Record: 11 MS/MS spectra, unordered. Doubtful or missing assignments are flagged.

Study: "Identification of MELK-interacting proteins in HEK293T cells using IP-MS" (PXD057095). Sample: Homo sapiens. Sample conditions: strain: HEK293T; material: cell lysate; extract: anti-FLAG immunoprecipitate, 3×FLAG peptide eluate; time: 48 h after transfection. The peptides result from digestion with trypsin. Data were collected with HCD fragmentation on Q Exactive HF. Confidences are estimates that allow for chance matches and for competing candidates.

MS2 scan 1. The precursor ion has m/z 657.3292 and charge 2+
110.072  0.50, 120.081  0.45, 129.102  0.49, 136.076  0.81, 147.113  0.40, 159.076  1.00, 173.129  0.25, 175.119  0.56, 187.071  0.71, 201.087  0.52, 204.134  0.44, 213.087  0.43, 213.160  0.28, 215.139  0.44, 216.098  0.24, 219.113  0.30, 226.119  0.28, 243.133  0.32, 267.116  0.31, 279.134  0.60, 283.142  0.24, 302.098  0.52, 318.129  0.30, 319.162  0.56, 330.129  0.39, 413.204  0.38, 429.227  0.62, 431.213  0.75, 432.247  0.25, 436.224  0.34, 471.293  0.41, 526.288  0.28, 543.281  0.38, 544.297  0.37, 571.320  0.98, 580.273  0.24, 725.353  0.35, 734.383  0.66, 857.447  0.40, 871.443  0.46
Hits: {"AEELHYPLGER": "99%"}
Modifications: none
Elemental formula: C58H88N16O19
From protein: Reticulocalbin-2 (RCN2, Q14257)
Stretches of unproven order: A1-E2, P7-E10
Identified fragments:
110.07 → imm(H)
136.08 → imm(Y)
175.12 → y1+
201.09 → b2+
330.13 → b3+
436.22 → y7++
571.32 → y5+
580.27 → b5+
734.38 → y6+
871.44 → y7+

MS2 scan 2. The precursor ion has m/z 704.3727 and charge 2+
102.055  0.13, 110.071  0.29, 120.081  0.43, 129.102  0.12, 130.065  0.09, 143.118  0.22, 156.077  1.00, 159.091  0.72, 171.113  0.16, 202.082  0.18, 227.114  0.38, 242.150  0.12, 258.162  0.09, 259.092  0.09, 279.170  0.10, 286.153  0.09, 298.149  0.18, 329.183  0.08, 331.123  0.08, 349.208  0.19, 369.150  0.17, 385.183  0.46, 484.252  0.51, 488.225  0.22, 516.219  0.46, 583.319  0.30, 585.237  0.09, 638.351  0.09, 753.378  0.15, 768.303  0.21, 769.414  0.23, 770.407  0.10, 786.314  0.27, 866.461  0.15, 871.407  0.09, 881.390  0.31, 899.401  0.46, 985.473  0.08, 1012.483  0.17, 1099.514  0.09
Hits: {"GLEELIDYTGGLK": "90%"}
Modifications: none
Elemental formula: C63H102N14O22
From protein: E3 ubiquitin-protein transferase RMND5A (RMND5A, Q9H871)
Stretches of unproven order: G1-L2, E3-L5, Y8-K13
Identified fragments:
102.06 → imm(E)
129.10 → y1-H2O+
143.12 → a2+
171.11 → b2+
638.35 → y6+
753.38 → y7+
866.46 → y8+

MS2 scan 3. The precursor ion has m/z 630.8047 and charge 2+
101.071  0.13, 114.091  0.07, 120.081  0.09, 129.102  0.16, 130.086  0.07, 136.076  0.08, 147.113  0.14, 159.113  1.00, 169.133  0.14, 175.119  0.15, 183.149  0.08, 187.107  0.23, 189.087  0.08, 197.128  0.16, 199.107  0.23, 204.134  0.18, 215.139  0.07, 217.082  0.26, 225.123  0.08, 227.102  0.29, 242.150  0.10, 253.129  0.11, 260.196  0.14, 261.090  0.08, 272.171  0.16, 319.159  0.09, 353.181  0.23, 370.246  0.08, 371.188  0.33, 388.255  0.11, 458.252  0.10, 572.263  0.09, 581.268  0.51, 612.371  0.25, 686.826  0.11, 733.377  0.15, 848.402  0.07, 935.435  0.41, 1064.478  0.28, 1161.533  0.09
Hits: {"VPESDFQWPR": "99%"}
Modifications: none
Elemental formula: C58H81N15O17
From protein: Phosphorylase b kinase regulatory subunit alpha, liver isoform (PHKA2, P46019)
Stretches of unproven order: F6-Q7
Identified fragments:
101.07 → imm(Q)
120.08 → imm(F)
169.13 → a2+
175.12 → y1+
197.13 → b2+
272.17 → y2+
458.25 → y3+
572.26 → y9-H2O++
581.27 → y9++
733.38 → y5+
848.40 → y6+
935.44 → y7+
1064.48 → y8+
1161.53 → y9+

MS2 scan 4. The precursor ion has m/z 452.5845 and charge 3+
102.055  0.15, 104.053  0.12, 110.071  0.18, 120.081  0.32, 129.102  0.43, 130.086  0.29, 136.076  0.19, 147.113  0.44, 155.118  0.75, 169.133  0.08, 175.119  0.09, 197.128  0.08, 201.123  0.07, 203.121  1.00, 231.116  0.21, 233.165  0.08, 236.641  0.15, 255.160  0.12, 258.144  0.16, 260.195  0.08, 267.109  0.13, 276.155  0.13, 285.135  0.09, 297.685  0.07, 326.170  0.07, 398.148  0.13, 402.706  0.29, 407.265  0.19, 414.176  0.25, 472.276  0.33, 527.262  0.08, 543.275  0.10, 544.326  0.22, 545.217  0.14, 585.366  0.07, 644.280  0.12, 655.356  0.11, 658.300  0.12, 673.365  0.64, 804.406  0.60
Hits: {"GKVEEVELPVEK": "90%"}
Modifications: none
Elemental formula: C60H102N14O21
Stretches of unproven order: G1-E5, V6-E7, P9-V10
Identified fragments:
102.06 → imm(E)
129.10 → y1-H2O+
130.09 → y1-NH3+
147.11 → y1+
236.64 → y4++
258.14 → y2-H2O+
276.16 → y2+
472.28 → y4+
543.28 → b5+
585.37 → y5+

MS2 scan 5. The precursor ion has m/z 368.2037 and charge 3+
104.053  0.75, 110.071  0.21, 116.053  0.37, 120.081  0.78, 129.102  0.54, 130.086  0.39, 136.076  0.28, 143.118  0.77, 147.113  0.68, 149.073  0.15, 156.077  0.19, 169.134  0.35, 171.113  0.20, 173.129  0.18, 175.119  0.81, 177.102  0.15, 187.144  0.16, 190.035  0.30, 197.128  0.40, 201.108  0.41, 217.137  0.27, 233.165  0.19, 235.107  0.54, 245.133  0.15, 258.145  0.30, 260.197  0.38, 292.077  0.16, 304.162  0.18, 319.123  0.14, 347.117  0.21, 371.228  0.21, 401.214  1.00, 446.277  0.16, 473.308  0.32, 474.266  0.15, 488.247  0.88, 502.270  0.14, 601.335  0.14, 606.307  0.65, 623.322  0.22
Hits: {"LMTGVISPER": "99%"}
Modifications: none
Elemental formula: C47H83N13O15S
From protein: Maternal embryonic leucine zipper kinase (MELK, Q14680)
Stretches of unproven order: L1-M2, T3-V5
Identified fragments:
104.05 → imm(M)
175.12 → y1+
201.11 → y3++
217.14 → a2+
245.13 → b2+
258.15 → int(TGV)
304.16 → y2+
371.23 → int(TGVI)
401.21 → y3+
488.25 → y4+
502.27 → b5+
601.34 → y5+

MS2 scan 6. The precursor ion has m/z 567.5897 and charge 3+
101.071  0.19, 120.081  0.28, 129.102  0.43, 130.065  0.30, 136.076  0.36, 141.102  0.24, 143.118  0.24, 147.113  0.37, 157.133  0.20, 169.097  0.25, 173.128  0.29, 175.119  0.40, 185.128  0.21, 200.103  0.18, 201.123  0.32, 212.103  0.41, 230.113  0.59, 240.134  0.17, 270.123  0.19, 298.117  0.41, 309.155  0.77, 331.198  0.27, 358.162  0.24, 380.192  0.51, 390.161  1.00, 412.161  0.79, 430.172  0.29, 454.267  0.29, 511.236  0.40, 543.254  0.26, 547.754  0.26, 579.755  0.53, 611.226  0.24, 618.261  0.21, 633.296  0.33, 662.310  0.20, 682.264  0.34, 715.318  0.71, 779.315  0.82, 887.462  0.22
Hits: {"EWNLPPNAPAC(cam)M(ox)ER": "90%"}
Modifications: carbamidomethylation on C11 and oxidation on M12
Elemental formula: C72H109N21O23S2
From protein: Methylosome protein WDR77 (WDR77, Q9BQA1)
Stretches of unproven order: E1-N3, P5-A8, C11-E13
Identified fragments:
175.12 → y1+
240.13 → int(APA)
298.12 → b2-H2O+
309.16 → int(PPN)
358.16 → y6-CH4SO++
380.19 → int(PPNA)
390.16 → y6++
412.16 → b3-H2O+
430.17 → b3+
543.25 → b4+
547.75 → y10-CH4SO++
579.76 → y10++
611.23 → y4+
618.26 → y5-CH4SO+
682.26 → y5+
715.32 → y6-CH4SO+
779.32 → y6+

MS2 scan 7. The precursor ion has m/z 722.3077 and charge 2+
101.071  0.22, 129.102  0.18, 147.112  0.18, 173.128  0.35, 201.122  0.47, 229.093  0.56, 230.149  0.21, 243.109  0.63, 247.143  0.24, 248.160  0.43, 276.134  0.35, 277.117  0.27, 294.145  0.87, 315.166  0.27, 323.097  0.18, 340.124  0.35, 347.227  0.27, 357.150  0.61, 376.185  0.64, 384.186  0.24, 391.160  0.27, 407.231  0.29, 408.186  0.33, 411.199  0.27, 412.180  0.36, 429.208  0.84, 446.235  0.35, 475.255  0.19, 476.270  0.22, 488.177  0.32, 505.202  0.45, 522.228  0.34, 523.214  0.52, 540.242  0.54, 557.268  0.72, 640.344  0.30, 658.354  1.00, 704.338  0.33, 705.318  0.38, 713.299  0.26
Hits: {"QC(cam)SDSSAMESLTK": "60%"}
Identified fragments:
101.07 → a1+
129.10 → y1-H2O+
147.11 → y1+
230.15 → y2-H2O+
248.16 → y2+
713.30 → prec-H2O++

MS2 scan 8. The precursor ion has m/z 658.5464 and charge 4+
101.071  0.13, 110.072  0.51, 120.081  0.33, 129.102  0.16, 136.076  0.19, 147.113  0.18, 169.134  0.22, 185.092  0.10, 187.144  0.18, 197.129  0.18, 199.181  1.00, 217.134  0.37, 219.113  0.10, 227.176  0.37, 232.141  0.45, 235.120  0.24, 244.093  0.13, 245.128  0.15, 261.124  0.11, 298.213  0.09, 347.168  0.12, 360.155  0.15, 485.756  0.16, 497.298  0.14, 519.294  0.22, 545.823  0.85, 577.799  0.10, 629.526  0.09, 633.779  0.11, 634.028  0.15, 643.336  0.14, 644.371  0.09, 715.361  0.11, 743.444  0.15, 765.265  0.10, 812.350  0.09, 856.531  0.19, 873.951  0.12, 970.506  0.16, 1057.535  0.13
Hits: {"VPFDAATLHTSTAMAAQHGM(ox)DDDGR": "35%", "VPFDAATLHTSTAM(ox)AAQHGMDDDGR": "20%"}
Identified fragments (first sequence):
101.07 → imm(Q)
110.07 → imm(H)
120.08 → imm(F)
169.13 → a2+
197.13 → b2+
232.14 → y2+
347.17 → y3+
360.16 → int(PFD)
633.78 → y24++++
634.03 → y24++++ 13C
812.35 → y23+++

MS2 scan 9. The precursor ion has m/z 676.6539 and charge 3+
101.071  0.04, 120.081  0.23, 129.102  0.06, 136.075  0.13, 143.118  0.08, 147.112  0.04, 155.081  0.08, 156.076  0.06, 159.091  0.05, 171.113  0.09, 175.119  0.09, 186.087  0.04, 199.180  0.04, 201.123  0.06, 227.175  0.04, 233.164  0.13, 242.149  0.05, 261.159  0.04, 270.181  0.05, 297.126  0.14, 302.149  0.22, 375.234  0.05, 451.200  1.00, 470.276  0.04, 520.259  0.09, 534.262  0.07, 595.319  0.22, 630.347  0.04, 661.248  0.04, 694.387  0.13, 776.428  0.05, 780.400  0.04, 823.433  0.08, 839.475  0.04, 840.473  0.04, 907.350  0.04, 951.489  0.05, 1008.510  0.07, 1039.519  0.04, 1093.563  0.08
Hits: {"VADEMDVM(ox)LGQEVGYSIR": "95%"}
Modifications: oxidation on M8
Elemental formula: C85H138N22O31S2
From protein: ATP-dependent RNA helicase DHX15 (DHX15, O43143)
Stretches of unproven order: V1-A2, D3-D6, V7-M8, G14-Y15, S16-I17
Identified fragments:
101.07 → imm(Q)
136.08 → imm(Y)
143.12 → a2+
171.11 → b2+
175.12 → y1+
375.23 → y3+
595.32 → y5+
661.25 → b6+
694.39 → y6+
823.43 → y7+
907.35 → b8+
951.49 → y8+
1008.51 → y9+

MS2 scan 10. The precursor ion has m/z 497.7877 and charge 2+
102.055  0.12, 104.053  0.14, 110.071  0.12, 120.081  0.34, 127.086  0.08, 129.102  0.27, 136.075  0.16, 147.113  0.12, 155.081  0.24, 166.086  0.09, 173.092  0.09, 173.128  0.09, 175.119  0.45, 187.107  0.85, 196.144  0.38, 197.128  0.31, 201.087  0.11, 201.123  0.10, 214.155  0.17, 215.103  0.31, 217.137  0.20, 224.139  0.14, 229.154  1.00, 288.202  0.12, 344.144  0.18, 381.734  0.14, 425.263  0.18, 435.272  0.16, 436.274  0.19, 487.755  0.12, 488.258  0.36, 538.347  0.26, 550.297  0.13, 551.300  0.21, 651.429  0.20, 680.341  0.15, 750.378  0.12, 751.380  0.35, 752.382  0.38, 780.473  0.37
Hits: {"DVEILHLR": "99%"}
Modifications: none
Elemental formula: C44H75N13O13
From protein: Cytospin-A (SPECC1L, Q69YQ0)
Stretches of unproven order: D1-V2
Identified fragments:
102.06 → imm(E)
110.07 → imm(H)
175.12 → y1+
187.11 → a2+
215.10 → b2+
288.20 → y2+
344.14 → b3+
381.73 → y6-H2O++
425.26 → y3+
538.35 → y4+
651.43 → y5+
780.47 → y6+

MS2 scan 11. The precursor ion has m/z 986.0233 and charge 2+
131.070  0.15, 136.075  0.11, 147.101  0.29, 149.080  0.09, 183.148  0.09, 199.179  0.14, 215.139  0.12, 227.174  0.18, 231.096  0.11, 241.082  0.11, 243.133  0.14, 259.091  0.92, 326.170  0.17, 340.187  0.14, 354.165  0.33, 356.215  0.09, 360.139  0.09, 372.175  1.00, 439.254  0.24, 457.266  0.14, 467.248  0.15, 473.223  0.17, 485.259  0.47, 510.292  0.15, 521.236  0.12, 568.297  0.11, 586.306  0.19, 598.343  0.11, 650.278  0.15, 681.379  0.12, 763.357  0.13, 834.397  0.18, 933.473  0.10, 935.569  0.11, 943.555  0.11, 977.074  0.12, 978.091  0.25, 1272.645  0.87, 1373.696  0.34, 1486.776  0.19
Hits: {"EEIILTPIEVAIEDMQK": "99%"}
Modifications: none
Elemental formula: C87H147N19O30S
From protein: Dedicator of cytokinesis protein 7 (DOCK7, Q96N67)
Stretches of unproven order: P7-E9, D14-K17
Identified fragments:
199.18 → int(II-CO)
215.14 → int(LT)
227.17 → int(II)
231.10 → a2+
241.08 → b2-H2O+
243.13 → int(EI)
259.09 → b2+
340.19 → int(PIE)
354.17 → b3-H2O+
356.22 → int(EII)
372.18 → b3+
439.25 → int(PIEV)
457.27 → a4+
485.26 → b4+
510.29 → int(PIEVA)
521.24 → y4+
598.34 → b5+
650.28 → y5+
681.38 → b6-H2O+
763.36 → y6+
834.40 → y7+
933.47 → y8+
1272.65 → y11+
1373.70 → y12+
1486.78 → y13+